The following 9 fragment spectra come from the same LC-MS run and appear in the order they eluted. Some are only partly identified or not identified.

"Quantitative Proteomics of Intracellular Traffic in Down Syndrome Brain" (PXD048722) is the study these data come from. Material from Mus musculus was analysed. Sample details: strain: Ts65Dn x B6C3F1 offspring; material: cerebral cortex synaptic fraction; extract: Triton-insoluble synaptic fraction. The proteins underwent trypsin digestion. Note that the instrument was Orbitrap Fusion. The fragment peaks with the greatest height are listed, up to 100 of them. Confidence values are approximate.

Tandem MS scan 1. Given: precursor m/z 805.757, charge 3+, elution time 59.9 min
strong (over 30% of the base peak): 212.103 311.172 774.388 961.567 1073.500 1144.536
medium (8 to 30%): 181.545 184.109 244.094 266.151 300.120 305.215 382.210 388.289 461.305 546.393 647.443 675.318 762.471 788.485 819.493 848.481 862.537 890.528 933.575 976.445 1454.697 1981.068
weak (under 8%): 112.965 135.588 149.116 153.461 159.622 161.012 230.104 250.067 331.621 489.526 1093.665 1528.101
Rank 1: IK(tmtpro)TDGAAPNVAPSDVGGGGGTNR
Match confidence: very strong
Protein: Contactin-1 (Cntn1, P12960)
Fragment matches:
184.11 PN-CO internal
212.10 PN internal
244.09 DGA internal
300.12 PSD internal
305.22 whole tag
311.17 PNV internal
382.21 APNV internal
546.39 b2+
647.44 b3+
675.32 y8+
762.47 b4+
774.39 y9+
819.49 b5+
862.54 a6+
890.53 b6+
933.58 a7+
961.57 b7+
976.45 y11+
1073.50 y12+
1144.54 y13+
1454.70 y16+

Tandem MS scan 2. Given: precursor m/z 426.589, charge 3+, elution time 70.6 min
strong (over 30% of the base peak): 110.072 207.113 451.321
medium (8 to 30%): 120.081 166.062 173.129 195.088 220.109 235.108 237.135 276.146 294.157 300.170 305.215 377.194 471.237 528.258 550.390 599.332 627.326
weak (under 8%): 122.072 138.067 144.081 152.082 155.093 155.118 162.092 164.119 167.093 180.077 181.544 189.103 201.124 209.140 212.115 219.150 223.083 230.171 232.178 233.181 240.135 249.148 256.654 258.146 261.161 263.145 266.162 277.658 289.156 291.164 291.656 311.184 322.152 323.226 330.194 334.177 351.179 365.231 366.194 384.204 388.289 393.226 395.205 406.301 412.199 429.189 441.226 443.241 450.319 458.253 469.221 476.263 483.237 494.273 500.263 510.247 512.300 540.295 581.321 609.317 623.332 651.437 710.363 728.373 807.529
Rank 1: SFVHGVTVK(tmtpro)
Match confidence: very strong
Fragment matches:
110.07 immonium H
120.08 immonium F
167.09 HG-CO internal
173.13 VT-CO internal
195.09 HG internal
201.12 VT internal
207.11 a2+
209.14 VH-CO internal
235.11 b2+
237.14 VH internal
240.14 GVT-H2O internal
258.15 GVT internal
294.16 VHG internal
305.22 whole tag
334.18 b3+
384.20 FVH internal
393.23 VHGV internal
395.21 HGVT internal
441.23 FVHG internal
443.24 a4+
451.32 y1+
471.24 b4+
500.26 a5+
510.25 b5-H2O+
528.26 b5+
550.39 y2+
599.33 a6+
609.32 b6-H2O+
627.33 b6+
651.44 y3+
710.36 b7-H2O+
728.37 b7+
807.53 y5+

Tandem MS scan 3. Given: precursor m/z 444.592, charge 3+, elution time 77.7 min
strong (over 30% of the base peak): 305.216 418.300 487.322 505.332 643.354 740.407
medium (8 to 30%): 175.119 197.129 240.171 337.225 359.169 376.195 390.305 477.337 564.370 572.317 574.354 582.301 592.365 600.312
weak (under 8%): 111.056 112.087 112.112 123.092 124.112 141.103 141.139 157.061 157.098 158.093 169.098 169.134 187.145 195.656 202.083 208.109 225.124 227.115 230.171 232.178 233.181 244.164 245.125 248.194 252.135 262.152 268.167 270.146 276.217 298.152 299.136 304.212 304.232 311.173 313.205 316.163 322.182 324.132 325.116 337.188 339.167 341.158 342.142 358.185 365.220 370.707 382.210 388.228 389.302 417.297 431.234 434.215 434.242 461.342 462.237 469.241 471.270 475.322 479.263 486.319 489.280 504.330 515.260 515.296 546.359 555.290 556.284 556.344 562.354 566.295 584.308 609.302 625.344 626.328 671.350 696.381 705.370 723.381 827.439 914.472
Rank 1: (tmtpro)-LSSPAT(-h2o)LNSR
Match confidence: strong
Protein: Trypsin (P00761)
Fragment matches:
112.09 immonium R-NH3
141.10 PA-CO internal
158.09 y1-NH3+
169.10 PA internal
169.13 T(-h2o)L-CO internal
175.12 y1+
197.13 T(-h2o)L internal
202.08 NS internal
245.13 y2-NH3+
252.14 PAT(-h2o) internal
262.15 y2+
268.17 AT(-h2o)L internal
305.22 whole tag
311.17 T(-h2o)LN internal
322.18 y6++
339.17 SPAT(-h2o) internal
358.19 y3-H2O+
359.17 y3-NH3+
365.22 PAT(-h2o)L internal
370.71 y7++
376.20 y3+
382.21 AT(-h2o)LN internal
390.31 a1+
418.30 b1+
471.27 y4-H2O+
477.34 a2+
479.26 PAT(-h2o)LN internal
487.32 b2-H2O+
489.28 y4+
505.33 b2+
555.29 y5-NH3+
564.37 a3+
566.30 PAT(-h2o)LNS internal
572.32 y5+
574.35 b3-H2O+
592.37 b3+
625.34 y6-H2O+
626.33 y6-NH3+
643.35 y6+
723.38 y7-NH3+
740.41 y7+
827.44 y8+
914.47 y9+

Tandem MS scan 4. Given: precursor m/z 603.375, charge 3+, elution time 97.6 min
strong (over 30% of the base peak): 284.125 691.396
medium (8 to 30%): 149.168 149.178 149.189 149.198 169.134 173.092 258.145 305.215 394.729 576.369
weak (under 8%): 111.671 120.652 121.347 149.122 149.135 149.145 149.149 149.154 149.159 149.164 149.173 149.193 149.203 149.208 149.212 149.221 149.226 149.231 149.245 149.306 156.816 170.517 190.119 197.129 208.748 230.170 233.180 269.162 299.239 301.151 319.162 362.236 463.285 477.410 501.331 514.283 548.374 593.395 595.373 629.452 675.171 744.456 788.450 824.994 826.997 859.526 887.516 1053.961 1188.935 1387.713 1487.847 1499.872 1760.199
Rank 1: (tmtpro)-GTLDPVEK(tmtpro)ALR picked at isotope +1
Match confidence: moderate
Fragment matches:
305.22 whole tag
362.24 b1+
463.29 b2+
501.33 y6-H2O++
548.37 a3+
576.37 b3+
691.40 b4+
788.45 b5+
859.53 a6+
887.52 b6+

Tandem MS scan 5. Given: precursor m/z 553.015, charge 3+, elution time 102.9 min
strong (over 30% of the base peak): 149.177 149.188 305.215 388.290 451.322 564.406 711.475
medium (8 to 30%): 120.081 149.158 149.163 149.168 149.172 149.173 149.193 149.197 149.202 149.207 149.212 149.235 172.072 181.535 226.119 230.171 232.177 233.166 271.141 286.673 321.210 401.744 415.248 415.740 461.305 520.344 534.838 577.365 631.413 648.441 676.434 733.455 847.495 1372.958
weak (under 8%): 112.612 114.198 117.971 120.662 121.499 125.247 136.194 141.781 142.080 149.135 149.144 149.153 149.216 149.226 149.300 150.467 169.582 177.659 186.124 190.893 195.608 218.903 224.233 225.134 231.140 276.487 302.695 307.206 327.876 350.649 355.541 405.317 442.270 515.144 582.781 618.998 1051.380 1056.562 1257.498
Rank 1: K(tmtpro)SGVGNVFIK(tmtpro)
Match confidence: very strong
Fragment matches:
120.08 immonium F
271.14 VGN internal
305.22 whole tag
405.32 a1+
415.25 b6-H2O++
415.74 b6-NH3++
451.32 y1+
520.34 b2+
564.41 y2+
577.37 b3+
648.44 a4+
676.43 b4+
711.48 y3+
733.46 b5+
847.50 b6+

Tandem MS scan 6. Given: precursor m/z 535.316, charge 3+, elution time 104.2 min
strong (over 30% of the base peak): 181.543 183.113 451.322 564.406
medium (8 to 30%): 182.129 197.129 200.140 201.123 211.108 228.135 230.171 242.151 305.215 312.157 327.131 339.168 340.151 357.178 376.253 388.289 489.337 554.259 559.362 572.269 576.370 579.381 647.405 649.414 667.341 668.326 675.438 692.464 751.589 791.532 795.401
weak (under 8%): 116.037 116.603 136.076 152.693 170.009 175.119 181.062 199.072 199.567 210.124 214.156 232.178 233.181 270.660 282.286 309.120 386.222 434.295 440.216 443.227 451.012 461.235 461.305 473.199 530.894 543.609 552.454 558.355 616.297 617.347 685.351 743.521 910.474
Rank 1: QVESQLQVQLK(tmtpro)
Match confidence: very strong
Protein: RING finger protein 214 (Rnf214, Q8BFU3)
Fragment matches:
200.14 a2+
210.12 b2-H2O+
211.11 b2-NH3+
214.16 QL-CO internal
228.14 b2+
242.15 QL internal
305.22 whole tag
339.17 b3-H2O+
340.15 b3-NH3+
357.18 b3+
434.30 y1-NH3+
451.32 y1+
554.26 b5-H2O+
564.41 y2+
572.27 b5+
667.34 b6-H2O+
668.33 b6-NH3+
675.44 y3-NH3+
685.35 b6+
692.46 y3+
791.53 y4+
795.40 b7-H2O+

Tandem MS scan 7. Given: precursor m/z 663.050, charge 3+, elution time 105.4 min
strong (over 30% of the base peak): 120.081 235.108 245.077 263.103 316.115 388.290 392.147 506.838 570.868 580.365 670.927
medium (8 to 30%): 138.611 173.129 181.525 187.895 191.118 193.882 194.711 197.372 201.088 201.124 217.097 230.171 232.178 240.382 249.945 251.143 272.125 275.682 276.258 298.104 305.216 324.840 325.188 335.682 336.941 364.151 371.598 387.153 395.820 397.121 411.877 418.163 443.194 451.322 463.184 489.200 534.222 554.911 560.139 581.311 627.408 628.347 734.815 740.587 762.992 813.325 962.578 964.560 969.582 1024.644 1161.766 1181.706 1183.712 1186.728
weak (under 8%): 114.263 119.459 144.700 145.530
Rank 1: FDEAALSIQK(tmtpro)EK(tmtpro)
Match confidence: very strong
Protein: Gamma-soluble NSF attachment protein (Napg, Q9CWZ7)
Fragment matches:
120.08 immonium F
173.13 LS-CO internal
201.09 EA internal
201.12 LS internal
235.11 a2+
245.08 DE internal
263.10 b2+
272.13 EAA internal
298.10 DEA-H2O internal
305.22 whole tag
316.12 DEA internal
364.15 a3+
387.15 DEAA internal
392.15 b3+
451.32 y1+
463.18 b4+
506.84 y3++
534.22 b5+
570.87 y4++
580.37 y2+
627.41 y5++
670.93 y6++
762.99 y8++

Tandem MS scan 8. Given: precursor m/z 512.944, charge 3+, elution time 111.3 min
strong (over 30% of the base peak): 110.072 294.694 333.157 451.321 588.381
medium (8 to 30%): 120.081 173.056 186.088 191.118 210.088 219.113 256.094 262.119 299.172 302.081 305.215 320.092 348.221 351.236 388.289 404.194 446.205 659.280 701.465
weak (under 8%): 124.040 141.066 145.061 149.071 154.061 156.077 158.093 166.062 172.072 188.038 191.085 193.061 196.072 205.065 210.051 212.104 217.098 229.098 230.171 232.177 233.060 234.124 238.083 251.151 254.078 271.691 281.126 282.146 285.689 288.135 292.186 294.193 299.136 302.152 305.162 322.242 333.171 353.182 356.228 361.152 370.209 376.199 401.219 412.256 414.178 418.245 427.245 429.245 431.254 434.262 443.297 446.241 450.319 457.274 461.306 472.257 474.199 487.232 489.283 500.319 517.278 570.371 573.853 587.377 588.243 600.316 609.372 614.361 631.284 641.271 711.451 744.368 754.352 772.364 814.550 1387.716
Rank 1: DGM(ox)AFNALIHK(tmtpro)
Match confidence: very strong
Protein: Spectrin beta chain, non-erythrocytic 1 (Sptbn1, Q62261)
Fragment matches:
110.07 immonium H
120.08 immonium F
145.06 a2+
158.09 NA-CO internal
173.06 b2+
186.09 NA internal
191.12 AF-CO internal
205.07 GM(ox) internal
219.11 AF internal
234.12 FN-CO internal
251.15 IH internal
256.09 b3-CH4SO+
262.12 FN internal
294.69 y2++
299.17 NAL internal
302.08 b3-H2O+
305.22 whole tag
320.09 b3+
333.16 AFN internal
351.24 y3++
404.19 AFNA internal
412.26 NALI internal
443.30 y5++
446.24 FNAL internal
451.32 y1+
474.20 b5-CH4SO+
500.32 y6++
570.37 y2-H2O+
573.85 y7++
588.24 b6-CH4SO+
588.38 y2+
609.37 y8++
659.28 b7-CH4SO+
701.47 y3+
772.36 b8-CH4SO+
814.55 y4+

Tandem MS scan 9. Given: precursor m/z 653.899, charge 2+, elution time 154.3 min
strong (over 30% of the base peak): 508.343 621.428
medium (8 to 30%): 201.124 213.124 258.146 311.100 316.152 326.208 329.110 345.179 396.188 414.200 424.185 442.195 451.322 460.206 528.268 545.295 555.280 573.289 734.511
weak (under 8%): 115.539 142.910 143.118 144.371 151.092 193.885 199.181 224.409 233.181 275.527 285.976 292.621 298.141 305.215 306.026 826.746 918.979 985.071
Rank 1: SGLSDIILGK(tmtpro)
Match confidence: very strong
Protein: Epidermal growth factor receptor substrate 15-like 1 (Eps15l1, Q60902)
Fragment matches:
201.12 LS internal
258.15 b3+
298.14 LSD-H2O internal
305.22 whole tag
316.15 LSD internal
345.18 b4+
442.20 b5-H2O+
451.32 y1+
460.21 b5+
508.34 y2+
545.30 a6+
555.28 b6-H2O+
573.29 b6+
621.43 y3+
734.51 y4+